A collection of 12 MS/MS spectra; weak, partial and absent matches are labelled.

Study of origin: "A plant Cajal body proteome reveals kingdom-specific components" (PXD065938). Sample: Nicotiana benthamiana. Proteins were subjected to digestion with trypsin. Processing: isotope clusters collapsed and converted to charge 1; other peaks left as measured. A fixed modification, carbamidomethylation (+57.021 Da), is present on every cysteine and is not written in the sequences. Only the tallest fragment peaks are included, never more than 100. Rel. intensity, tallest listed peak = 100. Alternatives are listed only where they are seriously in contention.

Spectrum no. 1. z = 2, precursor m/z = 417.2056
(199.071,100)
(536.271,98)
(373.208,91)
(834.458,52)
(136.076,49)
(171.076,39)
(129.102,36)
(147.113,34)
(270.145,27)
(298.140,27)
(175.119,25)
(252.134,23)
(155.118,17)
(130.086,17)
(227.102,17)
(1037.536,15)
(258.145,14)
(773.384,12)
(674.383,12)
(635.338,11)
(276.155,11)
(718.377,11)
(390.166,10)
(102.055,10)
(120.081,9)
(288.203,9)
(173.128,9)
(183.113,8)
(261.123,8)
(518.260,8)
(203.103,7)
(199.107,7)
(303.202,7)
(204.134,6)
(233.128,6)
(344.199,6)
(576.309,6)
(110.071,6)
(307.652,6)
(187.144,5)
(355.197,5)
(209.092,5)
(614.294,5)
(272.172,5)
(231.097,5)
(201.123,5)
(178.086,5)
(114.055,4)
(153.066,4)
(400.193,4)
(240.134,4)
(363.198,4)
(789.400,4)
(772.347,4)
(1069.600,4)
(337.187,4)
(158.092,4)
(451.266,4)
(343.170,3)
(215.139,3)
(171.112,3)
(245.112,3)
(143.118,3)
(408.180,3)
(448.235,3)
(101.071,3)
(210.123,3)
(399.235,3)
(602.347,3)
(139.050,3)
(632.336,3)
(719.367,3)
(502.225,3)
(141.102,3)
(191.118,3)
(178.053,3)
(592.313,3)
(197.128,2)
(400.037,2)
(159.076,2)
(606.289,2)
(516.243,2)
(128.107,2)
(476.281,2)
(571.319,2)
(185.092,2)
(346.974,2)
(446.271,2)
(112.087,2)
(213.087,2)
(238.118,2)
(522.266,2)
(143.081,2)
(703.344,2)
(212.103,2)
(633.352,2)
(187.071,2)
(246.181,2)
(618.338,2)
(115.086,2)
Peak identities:
147.11	y(1)
276.16	y(2)
373.21	y(3)
536.27	y(4)
635.34	y(5)
199.07	b(2)
298.14	b(3)
129.10	y(1)-H2O
130.09	y(1)-NH3
258.15	y(2)-H2O
355.20	y(3)-H2O
518.26	y(4)-H2O
114.06	a(1)
171.08	a(2)
270.15	a(3)
199.11	internal PE-CO
209.09	internal PE-H2O
227.10	internal PE
233.13	internal YP-CO
261.12	internal YP
390.17	internal YPE
102.06	immonium E
136.08	immonium Y
First choice: (+26.02)-DGVYPEK (75%)

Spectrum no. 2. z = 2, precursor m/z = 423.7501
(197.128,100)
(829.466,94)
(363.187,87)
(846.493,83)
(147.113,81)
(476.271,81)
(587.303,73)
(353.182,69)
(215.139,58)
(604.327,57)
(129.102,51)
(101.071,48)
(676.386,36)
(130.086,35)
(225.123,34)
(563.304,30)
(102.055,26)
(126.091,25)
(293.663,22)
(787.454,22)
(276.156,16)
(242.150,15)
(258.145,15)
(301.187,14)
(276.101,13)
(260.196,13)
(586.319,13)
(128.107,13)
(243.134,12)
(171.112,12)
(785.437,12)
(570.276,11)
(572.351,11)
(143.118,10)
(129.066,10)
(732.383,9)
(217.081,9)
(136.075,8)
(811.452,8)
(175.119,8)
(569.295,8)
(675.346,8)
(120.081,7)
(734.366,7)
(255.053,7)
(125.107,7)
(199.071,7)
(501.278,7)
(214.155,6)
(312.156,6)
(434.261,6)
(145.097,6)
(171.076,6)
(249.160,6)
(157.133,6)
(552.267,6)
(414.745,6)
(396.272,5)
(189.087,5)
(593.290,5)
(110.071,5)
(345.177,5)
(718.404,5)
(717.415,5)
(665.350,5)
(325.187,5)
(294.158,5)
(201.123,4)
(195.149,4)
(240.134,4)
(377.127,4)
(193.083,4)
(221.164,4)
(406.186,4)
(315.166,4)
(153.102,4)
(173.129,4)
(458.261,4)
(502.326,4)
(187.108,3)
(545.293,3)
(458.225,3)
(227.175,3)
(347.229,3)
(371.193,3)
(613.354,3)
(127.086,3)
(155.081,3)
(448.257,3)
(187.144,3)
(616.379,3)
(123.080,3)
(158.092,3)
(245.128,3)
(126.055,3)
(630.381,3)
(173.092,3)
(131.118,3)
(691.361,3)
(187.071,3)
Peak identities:
147.11	y(1)
260.20	y(2)
347.23	y(3)
434.26	y(4)
563.30	y(5)
676.39	y(6)
171.11	b(1)
587.30	b(5)
294.16	b(5)++
129.10	y(1)-H2O
130.09	y(1)-NH3
545.29	y(5)-H2O
569.30	b(5)-H2O
570.28	b(5)-NH3
143.12	a(1)
414.75	parent-H2O++
846.49	parent
102.06	immonium E
First choice: (+42.01)-KLESSLK (90%)
Mods: acetylation on the N-terminus
Theoretical neutral mass: 845.4858 Da
Bond coverage: 6 of 6
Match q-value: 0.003

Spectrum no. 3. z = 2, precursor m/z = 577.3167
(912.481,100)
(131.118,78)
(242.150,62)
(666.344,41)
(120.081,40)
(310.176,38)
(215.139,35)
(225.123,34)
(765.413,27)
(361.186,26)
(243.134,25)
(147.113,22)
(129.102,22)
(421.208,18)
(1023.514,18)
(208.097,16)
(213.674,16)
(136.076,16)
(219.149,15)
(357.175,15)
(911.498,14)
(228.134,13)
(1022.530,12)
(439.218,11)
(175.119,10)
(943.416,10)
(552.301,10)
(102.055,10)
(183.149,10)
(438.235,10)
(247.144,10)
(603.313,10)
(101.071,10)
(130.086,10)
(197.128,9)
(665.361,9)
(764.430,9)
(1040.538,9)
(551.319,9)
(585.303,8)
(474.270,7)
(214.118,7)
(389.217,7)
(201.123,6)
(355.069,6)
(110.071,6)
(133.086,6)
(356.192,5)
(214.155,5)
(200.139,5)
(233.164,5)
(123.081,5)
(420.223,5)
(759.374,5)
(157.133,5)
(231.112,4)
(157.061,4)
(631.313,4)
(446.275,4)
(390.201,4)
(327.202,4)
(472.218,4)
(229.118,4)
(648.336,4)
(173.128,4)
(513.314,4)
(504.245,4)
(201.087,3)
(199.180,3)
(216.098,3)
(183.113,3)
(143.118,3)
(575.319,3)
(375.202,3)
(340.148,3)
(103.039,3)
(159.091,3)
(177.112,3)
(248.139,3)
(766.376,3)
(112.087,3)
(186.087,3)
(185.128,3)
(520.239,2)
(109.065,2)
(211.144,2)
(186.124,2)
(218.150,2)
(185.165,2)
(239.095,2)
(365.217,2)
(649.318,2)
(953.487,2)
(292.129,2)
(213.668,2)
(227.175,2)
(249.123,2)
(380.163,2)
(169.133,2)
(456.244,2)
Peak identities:
147.11	y(1)
310.18	y(2)
438.24	y(3)
551.32	y(4)
666.34	y(5)
765.41	y(6)
912.48	y(7)
1040.54	y(8)
242.15	b(2)
389.22	b(3)
603.31	b(5)
129.10	y(1)-H2O
130.09	y(1)-NH3
420.22	y(3)-H2O
421.21	y(3)-NH3
649.32	y(5)-NH3
1023.51	y(8)-NH3
225.12	b(2)-NH3
585.30	b(5)-H2O
214.16	a(2)
575.32	a(5)
201.12	internal N(+0.98)L-CO
219.15	internal FV-CO
229.12	internal N(+0.98)L
247.14	internal FV
292.13	internal QY
357.18	internal N(+0.98)LQ
375.20	internal QFV
456.24	internal VN(+0.98)LQ
520.24	internal N(+0.98)LQY
101.07	immonium Q
120.08	immonium F
136.08	immonium Y
First choice: LQFVN(+0.98)LQYK (95%)
Mods: deamidation on N5
Theoretical neutral mass: 1152.6179 Da
Bond coverage: 8 of 8
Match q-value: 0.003

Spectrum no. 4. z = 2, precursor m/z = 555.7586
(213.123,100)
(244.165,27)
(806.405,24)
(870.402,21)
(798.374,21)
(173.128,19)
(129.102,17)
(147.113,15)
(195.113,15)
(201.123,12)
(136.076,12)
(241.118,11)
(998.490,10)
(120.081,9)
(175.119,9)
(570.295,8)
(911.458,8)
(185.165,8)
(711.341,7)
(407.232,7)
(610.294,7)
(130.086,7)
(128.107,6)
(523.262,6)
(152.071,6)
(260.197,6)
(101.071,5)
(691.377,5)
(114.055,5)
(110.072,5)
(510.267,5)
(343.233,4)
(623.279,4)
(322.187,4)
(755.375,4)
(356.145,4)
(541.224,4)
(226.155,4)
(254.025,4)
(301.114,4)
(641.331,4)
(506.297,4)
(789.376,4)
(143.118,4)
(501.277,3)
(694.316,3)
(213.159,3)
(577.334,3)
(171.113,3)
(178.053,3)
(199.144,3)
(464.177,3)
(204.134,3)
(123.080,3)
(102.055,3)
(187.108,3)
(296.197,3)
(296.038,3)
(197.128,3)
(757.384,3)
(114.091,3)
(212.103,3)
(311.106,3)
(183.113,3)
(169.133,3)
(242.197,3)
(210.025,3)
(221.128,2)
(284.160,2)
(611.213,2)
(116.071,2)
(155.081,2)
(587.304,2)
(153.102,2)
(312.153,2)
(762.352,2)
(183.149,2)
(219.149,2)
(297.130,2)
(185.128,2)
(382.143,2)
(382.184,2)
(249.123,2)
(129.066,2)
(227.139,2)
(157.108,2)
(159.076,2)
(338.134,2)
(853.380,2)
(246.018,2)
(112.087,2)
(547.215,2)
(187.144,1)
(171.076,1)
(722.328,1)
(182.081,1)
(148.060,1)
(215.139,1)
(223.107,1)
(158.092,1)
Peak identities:
147.11	y(1)
260.20	y(2)
407.23	y(3)
570.30	y(4)
641.33	y(5)
755.38	y(6)
870.40	y(7)
241.12	b(2)
356.15	b(3)
541.22	b(5)
129.10	y(1)-H2O
130.09	y(1)-NH3
343.23	y(3)-CH4SO
506.30	y(4)-CH4SO
577.33	y(5)-CH4SO
691.38	y(6)-CH4SO
806.41	y(7)-CH4SO
853.38	y(7)-NH3
223.11	b(2)-H2O
338.13	b(3)-H2O
114.06	a(1)
213.12	a(2)
301.11	internal DNA
382.14	internal AYM(+15.99)
464.18	internal DNAY
136.08	immonium Y
First choice: (+26.02)-DVDNAYM(+15.99)IK (80%)

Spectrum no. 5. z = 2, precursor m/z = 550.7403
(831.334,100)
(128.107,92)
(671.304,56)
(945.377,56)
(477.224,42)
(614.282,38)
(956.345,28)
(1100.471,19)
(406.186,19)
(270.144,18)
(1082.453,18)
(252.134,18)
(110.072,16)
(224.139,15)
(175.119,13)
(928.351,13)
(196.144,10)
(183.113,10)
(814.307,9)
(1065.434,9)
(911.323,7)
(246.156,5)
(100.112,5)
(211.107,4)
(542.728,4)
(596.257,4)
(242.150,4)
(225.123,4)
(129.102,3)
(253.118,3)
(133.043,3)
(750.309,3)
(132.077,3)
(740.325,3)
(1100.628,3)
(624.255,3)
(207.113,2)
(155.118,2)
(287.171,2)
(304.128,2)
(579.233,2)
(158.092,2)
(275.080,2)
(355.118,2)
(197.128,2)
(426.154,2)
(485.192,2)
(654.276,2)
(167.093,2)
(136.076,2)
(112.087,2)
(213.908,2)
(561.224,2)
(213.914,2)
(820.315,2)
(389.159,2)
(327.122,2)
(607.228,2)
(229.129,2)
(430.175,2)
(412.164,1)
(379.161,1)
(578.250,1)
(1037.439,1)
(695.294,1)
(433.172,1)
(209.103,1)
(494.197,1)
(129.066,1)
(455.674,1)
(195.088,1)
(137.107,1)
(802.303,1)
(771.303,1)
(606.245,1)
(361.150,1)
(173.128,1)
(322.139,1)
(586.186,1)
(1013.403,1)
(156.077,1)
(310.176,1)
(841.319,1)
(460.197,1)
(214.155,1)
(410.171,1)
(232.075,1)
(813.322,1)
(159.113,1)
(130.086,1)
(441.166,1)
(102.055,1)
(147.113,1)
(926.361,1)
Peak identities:
175.12	y(1)
246.16	y(2)
406.19	y(3)
477.22	y(4)
614.28	y(5)
671.30	y(6)
831.33	y(7)
945.38	y(8)
270.14	b(2)
430.18	b(3)
624.26	b(5)
695.29	b(6)
926.36	b(8)
158.09	y(1)-NH3
229.13	y(2)-NH3
389.16	y(3)-NH3
460.20	y(4)-NH3
654.28	y(6)-NH3
814.31	y(7)-NH3
928.35	y(8)-NH3
252.13	b(2)-H2O
253.12	b(2)-NH3
412.16	b(3)-H2O
606.25	b(5)-H2O
607.23	b(5)-NH3
128.11	a(1)
242.15	a(2)
596.26	a(5)
1100.47	parent
167.09	internal GH-CO
195.09	internal GH
209.10	internal HA
232.08	internal AC
275.08	internal NC
355.12	internal CGH
426.15	internal CGHA
110.07	immonium H
112.09	immonium R-NH3
133.04	immonium C(cam)
First choice: (+42.01)-INCGHACAR (85%)
Mods: acetylation on the N-terminus
Theoretical neutral mass: 1099.4651 Da
Bond coverage: 8 of 8
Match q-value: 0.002

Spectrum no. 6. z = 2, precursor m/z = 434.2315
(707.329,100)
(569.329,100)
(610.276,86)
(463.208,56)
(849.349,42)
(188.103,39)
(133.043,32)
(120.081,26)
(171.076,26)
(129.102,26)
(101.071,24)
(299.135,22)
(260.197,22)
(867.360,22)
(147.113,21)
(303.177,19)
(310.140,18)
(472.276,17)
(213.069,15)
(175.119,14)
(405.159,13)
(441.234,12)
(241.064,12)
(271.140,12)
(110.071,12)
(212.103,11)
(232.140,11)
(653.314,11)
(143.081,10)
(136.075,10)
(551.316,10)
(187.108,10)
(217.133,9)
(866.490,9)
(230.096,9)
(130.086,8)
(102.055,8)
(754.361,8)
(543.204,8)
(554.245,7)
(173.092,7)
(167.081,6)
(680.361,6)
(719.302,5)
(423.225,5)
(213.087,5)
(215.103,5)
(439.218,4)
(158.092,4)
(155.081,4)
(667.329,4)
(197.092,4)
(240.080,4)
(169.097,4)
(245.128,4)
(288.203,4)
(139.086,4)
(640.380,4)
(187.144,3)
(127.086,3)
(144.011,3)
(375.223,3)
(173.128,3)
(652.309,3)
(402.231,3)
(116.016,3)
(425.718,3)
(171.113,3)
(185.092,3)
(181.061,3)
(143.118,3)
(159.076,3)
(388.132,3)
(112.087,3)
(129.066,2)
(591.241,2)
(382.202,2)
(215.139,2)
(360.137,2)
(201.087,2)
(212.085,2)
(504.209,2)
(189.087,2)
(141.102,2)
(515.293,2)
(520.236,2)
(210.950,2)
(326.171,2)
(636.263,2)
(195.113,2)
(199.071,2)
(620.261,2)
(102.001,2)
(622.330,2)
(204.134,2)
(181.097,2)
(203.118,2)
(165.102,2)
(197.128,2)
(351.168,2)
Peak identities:
147.11	y(1)
260.20	y(2)
375.22	y(3)
472.28	y(4)
569.33	y(5)
171.08	b(2)
299.14	b(3)
129.10	y(1)-H2O
130.09	y(1)-NH3
551.32	y(5)-H2O
680.36	y(6)-NH3
591.24	b(6)-NH3
143.08	a(2)
271.14	a(3)
425.72	parent-NH3++
310.14	internal PPD
326.17	internal PDL
423.23	internal PPDL
101.07	immonium Q
First choice: (+26.02)-SGQPPDLK (80%)

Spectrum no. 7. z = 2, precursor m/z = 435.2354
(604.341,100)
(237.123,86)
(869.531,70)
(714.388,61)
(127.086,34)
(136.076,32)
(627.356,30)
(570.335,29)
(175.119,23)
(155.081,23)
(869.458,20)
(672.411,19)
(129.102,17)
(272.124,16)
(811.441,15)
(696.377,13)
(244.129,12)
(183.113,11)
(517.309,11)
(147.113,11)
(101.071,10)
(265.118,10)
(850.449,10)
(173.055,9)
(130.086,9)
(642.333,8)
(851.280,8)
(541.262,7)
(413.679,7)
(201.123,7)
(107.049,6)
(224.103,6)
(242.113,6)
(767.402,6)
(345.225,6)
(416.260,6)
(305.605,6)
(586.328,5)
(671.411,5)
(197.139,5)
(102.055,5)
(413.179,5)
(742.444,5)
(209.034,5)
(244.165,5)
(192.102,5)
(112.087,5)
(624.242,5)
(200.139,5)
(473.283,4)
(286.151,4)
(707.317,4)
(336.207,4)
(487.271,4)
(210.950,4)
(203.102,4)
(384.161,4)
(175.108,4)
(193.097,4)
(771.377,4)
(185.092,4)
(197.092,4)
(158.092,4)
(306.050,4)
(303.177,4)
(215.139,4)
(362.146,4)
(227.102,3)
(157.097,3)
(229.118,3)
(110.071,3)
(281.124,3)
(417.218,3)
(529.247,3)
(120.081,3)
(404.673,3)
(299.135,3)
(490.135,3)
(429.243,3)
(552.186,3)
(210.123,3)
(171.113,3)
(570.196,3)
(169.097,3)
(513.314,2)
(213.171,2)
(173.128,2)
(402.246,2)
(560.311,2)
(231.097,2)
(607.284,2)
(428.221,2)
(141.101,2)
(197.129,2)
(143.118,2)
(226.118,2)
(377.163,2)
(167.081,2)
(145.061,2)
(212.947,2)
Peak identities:
175.12	y(1)
303.18	y(2)
416.26	y(3)
517.31	y(4)
604.34	y(5)
767.40	y(6)
265.12	b(2)
158.09	y(1)-NH3
286.15	y(2)-NH3
586.33	y(5)-H2O
237.12	a(2)
101.07	immonium Q
112.09	immonium R-NH3
136.08	immonium Y
First choice: TYSTIQR via the M+1 peak (90%)
Mods: none
Theoretical neutral mass: 867.4450 Da
Bond coverage: 6 of 6

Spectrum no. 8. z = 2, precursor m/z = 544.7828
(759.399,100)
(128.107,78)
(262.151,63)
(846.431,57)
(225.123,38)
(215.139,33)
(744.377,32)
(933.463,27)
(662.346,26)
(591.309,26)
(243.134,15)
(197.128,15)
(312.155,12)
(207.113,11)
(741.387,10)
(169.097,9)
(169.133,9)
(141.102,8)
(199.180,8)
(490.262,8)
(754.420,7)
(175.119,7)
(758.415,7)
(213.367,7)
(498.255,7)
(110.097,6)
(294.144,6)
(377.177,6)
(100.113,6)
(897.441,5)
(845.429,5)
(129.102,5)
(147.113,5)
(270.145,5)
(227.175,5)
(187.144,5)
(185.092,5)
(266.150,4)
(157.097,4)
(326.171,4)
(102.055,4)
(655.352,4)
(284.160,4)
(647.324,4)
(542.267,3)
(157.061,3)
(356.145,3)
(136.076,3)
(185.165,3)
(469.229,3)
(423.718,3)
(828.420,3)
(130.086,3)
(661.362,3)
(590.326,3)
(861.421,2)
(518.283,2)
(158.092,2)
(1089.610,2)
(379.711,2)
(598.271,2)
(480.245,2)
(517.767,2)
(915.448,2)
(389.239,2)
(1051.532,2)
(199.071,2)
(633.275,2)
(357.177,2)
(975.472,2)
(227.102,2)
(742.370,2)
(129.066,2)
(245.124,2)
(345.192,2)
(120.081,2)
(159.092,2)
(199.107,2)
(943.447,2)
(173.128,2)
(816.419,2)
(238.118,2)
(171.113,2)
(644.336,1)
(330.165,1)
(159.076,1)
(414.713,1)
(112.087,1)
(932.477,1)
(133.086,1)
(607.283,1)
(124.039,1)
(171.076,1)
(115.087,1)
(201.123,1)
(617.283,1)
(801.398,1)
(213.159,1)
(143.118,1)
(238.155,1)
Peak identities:
147.11	y(1)
389.24	y(3)
518.28	y(4)
647.32	y(5)
744.38	y(6)
845.43	y(7)
243.13	b(2)
129.10	y(1)-H2O
130.09	y(1)-NH3
225.12	b(2)-H2O
326.17	b(3)-H2O
102.06	a(1)
215.14	a(2)
846.43	y(7) M+1
First choice: ELTPEELEK via the M+1 peak (99%)
Mods: none
Theoretical neutral mass: 1086.5445 Da
Bond coverage: 6 of 8

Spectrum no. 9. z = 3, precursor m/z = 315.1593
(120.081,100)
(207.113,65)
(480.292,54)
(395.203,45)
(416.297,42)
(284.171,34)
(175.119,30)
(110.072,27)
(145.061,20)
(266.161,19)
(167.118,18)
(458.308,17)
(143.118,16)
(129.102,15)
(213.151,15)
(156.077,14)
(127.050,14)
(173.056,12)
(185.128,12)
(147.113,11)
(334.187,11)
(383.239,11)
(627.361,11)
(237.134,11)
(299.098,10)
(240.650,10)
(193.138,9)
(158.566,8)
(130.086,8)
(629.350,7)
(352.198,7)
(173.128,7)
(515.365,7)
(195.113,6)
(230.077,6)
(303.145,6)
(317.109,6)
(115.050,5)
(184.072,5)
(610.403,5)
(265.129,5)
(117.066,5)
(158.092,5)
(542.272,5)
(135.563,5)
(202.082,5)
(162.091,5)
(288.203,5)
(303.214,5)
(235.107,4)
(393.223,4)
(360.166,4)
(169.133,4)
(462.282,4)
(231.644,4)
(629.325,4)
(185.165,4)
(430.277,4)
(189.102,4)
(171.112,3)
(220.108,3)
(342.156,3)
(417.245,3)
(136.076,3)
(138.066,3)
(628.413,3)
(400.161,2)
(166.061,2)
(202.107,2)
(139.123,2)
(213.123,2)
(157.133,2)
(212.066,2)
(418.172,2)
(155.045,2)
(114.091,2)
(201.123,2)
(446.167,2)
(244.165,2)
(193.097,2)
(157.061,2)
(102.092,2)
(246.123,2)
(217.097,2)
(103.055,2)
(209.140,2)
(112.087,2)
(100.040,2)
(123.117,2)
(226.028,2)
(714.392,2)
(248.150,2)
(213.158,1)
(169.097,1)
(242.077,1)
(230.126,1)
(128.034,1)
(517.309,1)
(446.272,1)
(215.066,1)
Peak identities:
147.11	y(1)
284.17	y(2)
383.24	y(3)
480.29	y(4)
240.65	y(4)++
627.36	y(5)
714.39	y(6)
173.06	b(2)
230.08	b(3)
317.11	b(4)
129.10	y(1)-H2O
130.09	y(1)-NH3
266.16	y(2)-H2O
462.28	y(4)-H2O
155.05	b(2)-H2O
212.07	b(3)-H2O
299.10	b(4)-H2O
446.17	b(5)-H2O
145.06	a(2)
202.08	a(3)
334.19	internal PVH
110.07	immonium H
120.08	immonium F
First choice: N(+0.98)GGSFPVHK (98%)
Mods: deamidation on N1
Theoretical neutral mass: 942.4559 Da
Bond coverage: 7 of 8
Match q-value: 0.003

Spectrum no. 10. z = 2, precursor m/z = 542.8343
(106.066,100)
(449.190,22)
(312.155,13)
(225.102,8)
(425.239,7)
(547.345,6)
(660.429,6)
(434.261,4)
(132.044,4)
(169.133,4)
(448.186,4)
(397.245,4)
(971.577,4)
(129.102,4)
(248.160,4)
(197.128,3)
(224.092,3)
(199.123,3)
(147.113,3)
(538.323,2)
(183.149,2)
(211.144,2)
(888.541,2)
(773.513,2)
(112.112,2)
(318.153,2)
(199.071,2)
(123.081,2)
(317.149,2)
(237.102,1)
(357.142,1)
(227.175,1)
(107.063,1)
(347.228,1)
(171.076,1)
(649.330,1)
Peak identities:
147.11	y(1)
248.16	y(2)
347.23	y(3)
434.26	y(4)
547.35	y(5)
660.43	y(6)
773.51	y(7)
888.54	y(8)
197.13	b(2)
312.16	b(3)
425.24	b(4)
538.32	b(5)
129.10	y(1)-H2O
112.11	a(1)
169.13	a(2)
397.25	a(4)
First choice: (+26.02)-IGDLLISVTK (75%)

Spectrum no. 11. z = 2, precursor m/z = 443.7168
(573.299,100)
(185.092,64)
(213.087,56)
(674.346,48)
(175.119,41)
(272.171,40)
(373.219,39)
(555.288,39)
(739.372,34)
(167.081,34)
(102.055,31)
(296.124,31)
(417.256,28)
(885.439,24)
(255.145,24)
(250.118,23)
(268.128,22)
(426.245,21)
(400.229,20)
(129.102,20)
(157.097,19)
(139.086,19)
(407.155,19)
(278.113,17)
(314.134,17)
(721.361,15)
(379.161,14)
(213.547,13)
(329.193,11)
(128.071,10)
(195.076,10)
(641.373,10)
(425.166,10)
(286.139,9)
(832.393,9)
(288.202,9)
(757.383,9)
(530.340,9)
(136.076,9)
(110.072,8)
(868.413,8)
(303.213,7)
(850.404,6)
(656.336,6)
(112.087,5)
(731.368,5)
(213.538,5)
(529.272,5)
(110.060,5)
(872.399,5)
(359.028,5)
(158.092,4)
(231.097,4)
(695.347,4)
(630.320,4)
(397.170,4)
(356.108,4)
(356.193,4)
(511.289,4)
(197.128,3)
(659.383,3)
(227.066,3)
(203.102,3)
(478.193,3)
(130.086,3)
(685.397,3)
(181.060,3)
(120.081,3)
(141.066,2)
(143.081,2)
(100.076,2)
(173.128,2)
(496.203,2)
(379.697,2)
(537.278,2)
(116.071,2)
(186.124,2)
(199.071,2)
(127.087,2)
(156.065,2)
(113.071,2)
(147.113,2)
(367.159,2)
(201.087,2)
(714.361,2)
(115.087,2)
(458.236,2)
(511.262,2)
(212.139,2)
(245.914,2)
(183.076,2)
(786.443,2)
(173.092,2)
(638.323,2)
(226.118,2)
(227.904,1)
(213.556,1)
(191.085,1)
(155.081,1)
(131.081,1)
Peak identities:
175.12	y(1)
272.17	y(2)
373.22	y(3)
573.30	y(5)
674.35	y(6)
731.37	y(7)
156.07	b(1)
213.09	b(2)
314.13	b(3)
158.09	y(1)-NH3
255.15	y(2)-NH3
356.19	y(3)-NH3
426.25	y(4)-H2O
555.29	y(5)-H2O
656.34	y(6)-H2O
195.08	b(2)-H2O
296.12	b(3)-H2O
425.17	b(4)-H2O
496.20	b(5)-H2O
128.07	a(1)
185.09	a(2)
286.14	a(3)
155.08	internal AT-H2O
173.09	internal AT
183.08	internal EA-H2O
201.09	internal EA
203.10	internal TE-CO
231.10	internal TE
102.06	immonium E
112.09	immonium R-NH3
First choice: (+26.02)-EGTEATPR (85%)
Mods: an acetaldehyde adduct on the N-terminus
Theoretical neutral mass: 885.4192 Da
Bond coverage: 6 of 7
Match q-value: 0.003

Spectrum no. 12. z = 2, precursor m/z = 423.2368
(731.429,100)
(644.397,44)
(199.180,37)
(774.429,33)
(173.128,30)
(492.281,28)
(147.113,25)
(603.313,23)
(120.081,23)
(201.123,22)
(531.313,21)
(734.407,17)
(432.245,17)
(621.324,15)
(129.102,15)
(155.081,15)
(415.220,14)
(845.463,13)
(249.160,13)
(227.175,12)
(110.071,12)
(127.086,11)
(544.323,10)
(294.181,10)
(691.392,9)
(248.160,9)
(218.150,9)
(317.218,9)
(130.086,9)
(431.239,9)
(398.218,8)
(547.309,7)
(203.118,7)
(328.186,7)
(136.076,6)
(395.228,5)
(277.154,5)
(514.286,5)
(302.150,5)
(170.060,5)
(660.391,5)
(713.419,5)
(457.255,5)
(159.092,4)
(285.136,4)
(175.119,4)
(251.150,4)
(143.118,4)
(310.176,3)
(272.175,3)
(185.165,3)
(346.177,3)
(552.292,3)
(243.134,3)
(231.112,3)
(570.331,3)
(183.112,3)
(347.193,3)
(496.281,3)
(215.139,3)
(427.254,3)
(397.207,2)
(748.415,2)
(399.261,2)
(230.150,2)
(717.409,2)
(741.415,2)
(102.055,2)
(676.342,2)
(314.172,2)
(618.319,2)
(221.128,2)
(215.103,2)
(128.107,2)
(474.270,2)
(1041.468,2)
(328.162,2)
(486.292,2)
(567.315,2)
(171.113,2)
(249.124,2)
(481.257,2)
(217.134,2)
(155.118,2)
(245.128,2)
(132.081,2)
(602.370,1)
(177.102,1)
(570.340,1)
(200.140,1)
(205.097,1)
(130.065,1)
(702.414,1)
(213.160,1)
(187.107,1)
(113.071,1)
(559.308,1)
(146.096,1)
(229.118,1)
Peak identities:
147.11	y(1)
294.18	y(2)
431.24	y(3)
544.32	y(4)
691.39	y(5)
748.42	y(6)
155.08	b(2)
302.15	b(3)
552.29	b(5)
129.10	y(1)-H2O
130.09	y(1)-NH3
277.15	y(2)-NH3
127.09	a(2)
845.46	parent
110.07	immonium H
120.08	immonium F
First choice: (+26.02)-AGFIHFK (80%)